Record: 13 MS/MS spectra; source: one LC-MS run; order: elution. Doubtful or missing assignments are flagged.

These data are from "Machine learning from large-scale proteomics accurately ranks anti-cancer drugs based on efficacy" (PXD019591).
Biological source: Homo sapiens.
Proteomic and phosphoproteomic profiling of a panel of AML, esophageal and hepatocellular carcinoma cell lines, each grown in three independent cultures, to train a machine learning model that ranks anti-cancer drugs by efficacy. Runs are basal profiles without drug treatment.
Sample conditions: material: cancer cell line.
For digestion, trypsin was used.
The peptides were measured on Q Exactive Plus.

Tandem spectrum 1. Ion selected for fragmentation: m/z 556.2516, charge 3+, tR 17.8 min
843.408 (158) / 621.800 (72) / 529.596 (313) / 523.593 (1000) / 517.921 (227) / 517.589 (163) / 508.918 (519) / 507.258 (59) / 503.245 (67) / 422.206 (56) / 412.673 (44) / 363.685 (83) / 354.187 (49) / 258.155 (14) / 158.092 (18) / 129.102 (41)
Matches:
1) RTS(ph)NERPGSGQGQGR	55%
Measured neutral mass: 1665.733 Da
Interpreted peaks:
p-98(3+): 523.593
y9: 843.408
b6-98(2+): 363.685
y12(2+): 621.800
y9(2+): 422.206
b6(2+): 412.673
y1-17: 158.092
b2: 258.155

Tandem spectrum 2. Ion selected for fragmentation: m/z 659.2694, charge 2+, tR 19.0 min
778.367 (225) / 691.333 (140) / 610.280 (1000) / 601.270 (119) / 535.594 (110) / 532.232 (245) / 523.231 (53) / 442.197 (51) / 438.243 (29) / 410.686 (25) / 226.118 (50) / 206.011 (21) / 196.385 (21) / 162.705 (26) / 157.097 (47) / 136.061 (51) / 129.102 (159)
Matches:
1) GVS(ph)SESSGDREK	75%
2) GVSS(ph)ESSGDREK	15%
Positional isomers that this scan does not fully resolve.
Measured neutral mass: 1316.524 Da
Interpreted peaks (top candidate):
p-98(2+): 610.280
y10-98(2+): 532.232
y7: 778.367
a2: 129.102
y6: 691.333
b5-98: 442.197
b3-98: 226.118
b2: 157.097

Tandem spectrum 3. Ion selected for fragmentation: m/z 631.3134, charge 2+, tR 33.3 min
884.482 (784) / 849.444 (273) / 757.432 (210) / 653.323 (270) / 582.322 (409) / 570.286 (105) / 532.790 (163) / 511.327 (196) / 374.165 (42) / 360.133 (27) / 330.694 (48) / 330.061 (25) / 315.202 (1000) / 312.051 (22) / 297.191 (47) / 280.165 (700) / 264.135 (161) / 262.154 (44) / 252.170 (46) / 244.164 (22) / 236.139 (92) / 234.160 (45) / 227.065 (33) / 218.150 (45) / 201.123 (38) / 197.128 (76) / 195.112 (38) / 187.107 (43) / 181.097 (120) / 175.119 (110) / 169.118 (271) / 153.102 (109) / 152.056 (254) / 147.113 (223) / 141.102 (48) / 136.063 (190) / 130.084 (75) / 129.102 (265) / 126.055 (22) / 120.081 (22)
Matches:
1) T(ph)PVSSQAPVPAK	99%
Theoretical neutral mass: 1260.6115 Da
Measured neutral mass: 1260.612 Da
Interpreted peaks:
y3: 315.202
y9: 884.482
b3-98: 280.165
p-98(2+): 582.322
b9-98: 849.444
b7-98: 653.323
y1-18: 129.102
y1: 147.113
y5: 511.327
b2-98: 181.097
PVSSQA internal: 570.286
PV internal: 197.128
y1-17: 130.084
y3-18: 297.191
y2: 218.150
VS internal: 187.107
SSQA internal: 374.165
y2-17: 201.123
b3-18: 360.133

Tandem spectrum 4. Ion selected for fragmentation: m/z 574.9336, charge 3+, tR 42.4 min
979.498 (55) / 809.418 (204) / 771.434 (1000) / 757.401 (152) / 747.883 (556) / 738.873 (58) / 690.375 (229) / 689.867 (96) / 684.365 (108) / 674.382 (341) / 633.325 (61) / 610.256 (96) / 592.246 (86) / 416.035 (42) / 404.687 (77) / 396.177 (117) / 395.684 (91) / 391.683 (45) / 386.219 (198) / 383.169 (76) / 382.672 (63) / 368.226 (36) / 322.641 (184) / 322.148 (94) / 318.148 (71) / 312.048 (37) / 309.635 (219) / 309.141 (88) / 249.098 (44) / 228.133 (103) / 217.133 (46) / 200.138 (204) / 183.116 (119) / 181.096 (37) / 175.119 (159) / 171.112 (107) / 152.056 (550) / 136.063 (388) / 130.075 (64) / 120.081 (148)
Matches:
1) QHSSTS(ph)PFPTSTPLR	55%
2) QHSS(ph)TSPFPTSTPLR	10%
3) QHSST(ph)SPFPTSTPLR	10%
4) QHS(ph)STSPFPTSTPLR	10%
Positional isomers that this scan does not fully resolve.
Measured neutral mass: 1721.779 Da
Interpreted peaks (top candidate):
y7: 771.434
y6: 674.382
y7(2+): 386.219
y1: 175.119
Imm-F: 120.081
b6-98: 610.256
b2-17: 249.098
y3-17: 368.226

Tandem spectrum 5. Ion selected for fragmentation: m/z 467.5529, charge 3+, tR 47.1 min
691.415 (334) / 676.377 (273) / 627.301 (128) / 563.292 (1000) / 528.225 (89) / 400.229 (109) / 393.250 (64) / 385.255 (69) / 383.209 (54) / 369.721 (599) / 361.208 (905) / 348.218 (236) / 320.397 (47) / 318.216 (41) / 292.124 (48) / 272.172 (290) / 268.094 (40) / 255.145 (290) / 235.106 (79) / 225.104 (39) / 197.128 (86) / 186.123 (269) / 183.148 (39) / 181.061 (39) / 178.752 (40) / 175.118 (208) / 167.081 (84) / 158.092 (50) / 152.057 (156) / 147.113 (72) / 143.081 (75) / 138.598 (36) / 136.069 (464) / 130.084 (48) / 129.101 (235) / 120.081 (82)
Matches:
1) IDS(ph)TEVIYQPR	55%
2) IDST(ph)EVIYQPR	45%
Positional isomers that this scan does not fully resolve.
Measured neutral mass: 1399.637 Da
Interpreted peaks (top candidate):
y4: 563.292
y2: 272.172
y2-17: 255.145
y5: 676.377
y1: 175.118
b6-98: 627.301
y3: 400.229
b5-98: 528.225
y1-17: 158.092

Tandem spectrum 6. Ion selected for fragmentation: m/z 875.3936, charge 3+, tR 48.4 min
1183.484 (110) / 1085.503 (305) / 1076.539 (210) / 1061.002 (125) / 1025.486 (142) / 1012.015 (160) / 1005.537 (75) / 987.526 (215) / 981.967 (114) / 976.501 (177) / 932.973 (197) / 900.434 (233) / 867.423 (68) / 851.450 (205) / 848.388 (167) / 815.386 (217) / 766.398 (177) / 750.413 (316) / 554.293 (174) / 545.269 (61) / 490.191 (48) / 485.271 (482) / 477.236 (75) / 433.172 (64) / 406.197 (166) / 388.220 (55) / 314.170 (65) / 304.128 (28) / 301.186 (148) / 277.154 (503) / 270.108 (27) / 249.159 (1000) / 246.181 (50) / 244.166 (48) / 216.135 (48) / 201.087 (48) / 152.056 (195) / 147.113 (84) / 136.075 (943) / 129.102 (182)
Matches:
1) YLEASYGLGQGSSKPAS(ph)PVS(ph)PSGPK	90%
2) YLEASYGLGQGSS(ph)KPASPVS(ph)PSGPK	5%
Positional isomers that this scan does not fully resolve.
Theoretical neutral mass: 2623.1608 Da
Measured neutral mass: 2623.159 Da
Interpreted peaks (top candidate):
a2: 249.159
Imm-Y: 136.075
b2: 277.154
y5: 485.271
y8-98: 750.413
y11-98: 1085.503
y19-98(2+): 900.434
y17-98(2+): 815.386
y1-18: 129.102
y6-98: 554.293
y8: 848.388
b3: 406.197
y3: 301.186
y21-98(2+): 1025.486
y22-98(2+): 1061.002
y20-98(2+): 981.967
y11: 1183.484
y1: 147.113
b4: 477.236
LEA internal: 314.170
y4: 388.220
y2: 244.166
EA internal: 201.087
SK internal: 216.135

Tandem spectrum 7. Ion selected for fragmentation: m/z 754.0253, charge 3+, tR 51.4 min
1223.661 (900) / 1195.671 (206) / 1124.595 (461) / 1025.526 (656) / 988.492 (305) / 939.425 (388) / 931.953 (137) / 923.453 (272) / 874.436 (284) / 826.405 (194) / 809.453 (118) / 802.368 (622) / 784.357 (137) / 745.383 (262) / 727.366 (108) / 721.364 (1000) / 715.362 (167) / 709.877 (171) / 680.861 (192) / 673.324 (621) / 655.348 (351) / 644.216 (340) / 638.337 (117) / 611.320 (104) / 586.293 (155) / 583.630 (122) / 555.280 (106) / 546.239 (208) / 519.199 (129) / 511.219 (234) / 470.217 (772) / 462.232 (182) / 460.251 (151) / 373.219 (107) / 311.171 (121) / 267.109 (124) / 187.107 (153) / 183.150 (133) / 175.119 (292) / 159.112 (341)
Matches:
1) SVIDLRPEDVVHESGS(ph)LGDR	95%
Theoretical neutral mass: 2259.0533 Da
Measured neutral mass: 2259.054 Da
Interpreted peaks:
p-98(3+): 721.364
b11: 1223.661
y9-98(2+): 470.217
b9: 1025.526
y8-98: 802.368
y7-98: 673.324
b10: 1124.595
y9-98: 939.425
a2: 159.112
y18-98(2+): 988.492
y1: 175.119
y16-98(2+): 874.436
b13(2+): 745.383
a11: 1195.671
b12(2+): 680.861
y6-98: 586.293
b2: 187.107
y4: 460.251
y17-98(2+): 931.953
y9(2+): 519.199
HE internal: 267.109

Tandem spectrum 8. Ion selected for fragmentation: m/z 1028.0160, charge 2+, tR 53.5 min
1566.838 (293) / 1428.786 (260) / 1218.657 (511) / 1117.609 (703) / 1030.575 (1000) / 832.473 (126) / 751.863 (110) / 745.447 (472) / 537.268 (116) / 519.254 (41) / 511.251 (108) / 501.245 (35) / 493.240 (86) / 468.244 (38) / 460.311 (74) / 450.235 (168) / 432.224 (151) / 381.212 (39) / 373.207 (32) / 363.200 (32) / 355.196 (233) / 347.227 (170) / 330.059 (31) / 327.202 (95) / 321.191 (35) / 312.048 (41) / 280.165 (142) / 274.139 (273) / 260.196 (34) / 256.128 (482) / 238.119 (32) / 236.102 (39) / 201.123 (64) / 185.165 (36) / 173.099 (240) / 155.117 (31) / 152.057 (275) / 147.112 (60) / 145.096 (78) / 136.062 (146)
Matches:
1) TATVSS(ph)PLTSPTSPSTLSLK	75%
2) TATVS(ph)SPLTSPTSPSTLSLK	25%
Positional isomers that this scan does not fully resolve.
Measured neutral mass: 2054.017 Da
Interpreted peaks (top candidate):
y10: 1030.575
y11: 1117.609
y12: 1218.657
b3-18: 256.128
y7: 745.447
b3: 274.139
y14: 1428.786
b4-18: 355.196
y3: 347.227
y8: 832.473
a2: 145.096
y4: 460.311
TV internal: 201.123
y1: 147.112
y2: 260.196
b4: 373.207

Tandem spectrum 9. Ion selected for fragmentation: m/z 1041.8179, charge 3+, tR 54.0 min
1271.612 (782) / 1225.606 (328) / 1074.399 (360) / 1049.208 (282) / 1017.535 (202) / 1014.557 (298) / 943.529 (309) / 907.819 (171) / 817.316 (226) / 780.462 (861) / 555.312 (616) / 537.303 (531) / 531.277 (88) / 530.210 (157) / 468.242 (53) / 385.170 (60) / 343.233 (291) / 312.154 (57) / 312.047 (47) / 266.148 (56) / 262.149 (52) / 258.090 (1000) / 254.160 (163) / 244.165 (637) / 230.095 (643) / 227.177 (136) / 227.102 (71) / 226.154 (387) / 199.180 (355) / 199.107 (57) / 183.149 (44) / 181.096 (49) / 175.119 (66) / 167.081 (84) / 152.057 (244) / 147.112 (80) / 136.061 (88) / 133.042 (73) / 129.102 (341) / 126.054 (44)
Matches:
1) ILPC(cam)PTSEDTADLAGC(cam)S(ph)LQAYPKPDVPK	70%
2) ILPC(cam)PTS(ph)EDTADLAGC(cam)SLQAYPKPDVPK	10%
Positional isomers that this scan does not fully resolve.
Measured neutral mass: 3122.432 Da
Interpreted peaks (top candidate):
PC(cam) internal: 258.090
y7: 780.462
y24-98(2+): 1271.612
PC(cam)-28 internal: 230.095
y2: 244.165
y5: 555.312
y5-18: 537.303
y2-18: 226.154
a2: 199.180
y1-18: 129.102
y8: 943.529
y9: 1014.557
y3: 343.233
PTSED internal: 530.210
b2: 227.177
y1: 147.112
Imm-C(cam): 133.042
PDV internal: 312.154
PT internal: 199.107
PT-18 internal: 181.096

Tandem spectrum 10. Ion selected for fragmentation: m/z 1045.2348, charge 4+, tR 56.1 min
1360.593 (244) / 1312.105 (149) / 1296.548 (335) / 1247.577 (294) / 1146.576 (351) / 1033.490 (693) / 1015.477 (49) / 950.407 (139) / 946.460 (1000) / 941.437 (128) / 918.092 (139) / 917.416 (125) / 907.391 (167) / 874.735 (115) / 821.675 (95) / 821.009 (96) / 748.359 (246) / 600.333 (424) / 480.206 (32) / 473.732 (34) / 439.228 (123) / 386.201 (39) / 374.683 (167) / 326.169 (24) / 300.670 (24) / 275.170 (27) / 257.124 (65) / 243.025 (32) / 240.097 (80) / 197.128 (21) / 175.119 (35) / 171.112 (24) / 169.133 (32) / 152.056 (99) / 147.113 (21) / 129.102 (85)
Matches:
1) (pyro)-QLS(ph)ADSAEAHSAHQQPPHYTTSALQQALLSPTPPDYTR	10%
2) (pyro)-QLSADSAEAHSAHQQPPHYTTS(ph)ALQQALLSPTPPDYTR	10%
3) (pyro)-QLSADSAEAHS(ph)AHQQPPHYTTSALQQALLSPTPPDYTR	10%
4) (pyro)-QLSADSAEAHSAHQQPPHY(ph)TTSALQQALLSPTPPDYTR	10%
Positional isomers that this scan does not fully resolve.
Measured neutral mass: 4176.910 Da
Interpreted peaks (top candidate):
y8: 946.460
y9: 1033.490
y10: 1146.576
b24(2+): 1296.548
b24-98(2+): 1247.577
y6: 748.359
b25(2+): 1360.593
y6(2+): 374.683
b25(3+): 907.391
y3: 439.228
QQ internal: 257.124
y9-18: 1015.477
y1: 175.119
y8(2+): 473.732
b5-98: 480.206
a2: 197.128

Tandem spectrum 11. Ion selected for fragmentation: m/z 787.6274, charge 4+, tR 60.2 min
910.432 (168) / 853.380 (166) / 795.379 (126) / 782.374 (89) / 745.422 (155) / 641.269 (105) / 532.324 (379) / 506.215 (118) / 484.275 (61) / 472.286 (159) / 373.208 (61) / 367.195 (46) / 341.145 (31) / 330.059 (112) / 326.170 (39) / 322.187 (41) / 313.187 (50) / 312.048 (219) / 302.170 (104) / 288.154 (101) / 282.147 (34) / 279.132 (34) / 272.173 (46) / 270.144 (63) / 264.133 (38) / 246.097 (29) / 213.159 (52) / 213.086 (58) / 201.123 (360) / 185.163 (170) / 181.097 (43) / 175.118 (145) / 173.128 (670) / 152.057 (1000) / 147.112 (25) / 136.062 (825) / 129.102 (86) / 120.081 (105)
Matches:
1) TVSLTPSPTTQVETPDLVDHDNTS(ph)PLFR	80%
2) TVSLTPSPTTQVETPDLVDHDNT(ph)SPLFR	10%
Positional isomers that this scan does not fully resolve.
Measured neutral mass: 3146.480 Da
Interpreted peaks (top candidate):
a2: 173.128
y4: 532.324
b2: 201.123
y14(2+): 853.380
y1: 175.118
y8-18(2+): 506.215
y10(2+): 641.269
Imm-F: 120.081
SLT internal: 302.170
b3: 288.154
b3-18: 270.144
b5-18: 484.275
y2: 322.187
PDL internal: 326.170
PSP-18 internal: 264.133
PSP internal: 282.147

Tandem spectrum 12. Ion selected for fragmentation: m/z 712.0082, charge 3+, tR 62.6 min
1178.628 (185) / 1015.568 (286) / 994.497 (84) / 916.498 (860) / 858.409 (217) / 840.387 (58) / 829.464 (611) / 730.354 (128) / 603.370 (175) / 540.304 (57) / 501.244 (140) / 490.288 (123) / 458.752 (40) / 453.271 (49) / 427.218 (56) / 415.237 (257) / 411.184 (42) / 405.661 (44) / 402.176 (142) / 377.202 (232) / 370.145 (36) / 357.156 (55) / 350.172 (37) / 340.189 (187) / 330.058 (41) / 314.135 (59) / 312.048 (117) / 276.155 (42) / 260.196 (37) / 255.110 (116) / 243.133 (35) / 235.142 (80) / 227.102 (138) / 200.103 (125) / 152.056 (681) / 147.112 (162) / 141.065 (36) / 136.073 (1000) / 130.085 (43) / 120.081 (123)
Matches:
1) ANS(ph)FVGTAQYVSPELLTEK	90%
2) ANSFVGT(ph)AQYVSPELLTEK	5%
Positional isomers that this scan does not fully resolve.
Theoretical neutral mass: 2133.0031 Da
Measured neutral mass: 2133.003 Da
Interpreted peaks (top candidate):
Imm-Y: 136.073
y8: 916.498
y7: 829.464
y9: 1015.568
y7(2+): 415.237
y3: 377.202
b9-98: 858.409
PEL internal: 340.189
y10: 1178.628
y5: 603.370
y1: 147.112
b4-98: 402.176
b5-98: 501.244
PE internal: 227.102
b8-98: 730.354
AQ internal: 200.103
Imm-F: 120.081
y4: 490.288
b3-98: 255.110
SPE internal: 314.135
SPEL internal: 427.218
PELL internal: 453.271
y1-17: 130.085
y2: 276.155
y8(2+): 458.752
YVS internal: 350.172
EL internal: 243.133

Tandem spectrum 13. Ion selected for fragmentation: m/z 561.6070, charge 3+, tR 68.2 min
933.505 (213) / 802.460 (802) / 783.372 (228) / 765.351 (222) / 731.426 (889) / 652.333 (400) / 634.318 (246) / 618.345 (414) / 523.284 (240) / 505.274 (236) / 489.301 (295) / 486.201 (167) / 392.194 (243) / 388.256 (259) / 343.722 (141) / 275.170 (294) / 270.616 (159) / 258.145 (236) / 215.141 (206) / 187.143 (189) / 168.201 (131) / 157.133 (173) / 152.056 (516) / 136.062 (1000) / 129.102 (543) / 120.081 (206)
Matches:
1) AS(ph)PATIEMAIETLQK	80%
2) ASPAT(ph)IEMAIETLQK	15%
Positional isomers that this scan does not fully resolve.
Measured neutral mass: 1681.799 Da
Interpreted peaks (top candidate):
y6: 731.426
y7: 802.460
y1-18: 129.102
y5: 618.345
b7-98: 652.333
y4: 489.301
y2: 275.170
y3: 388.256
b6-98: 523.284
y2-17: 258.145
b8-98: 783.372
y8: 933.505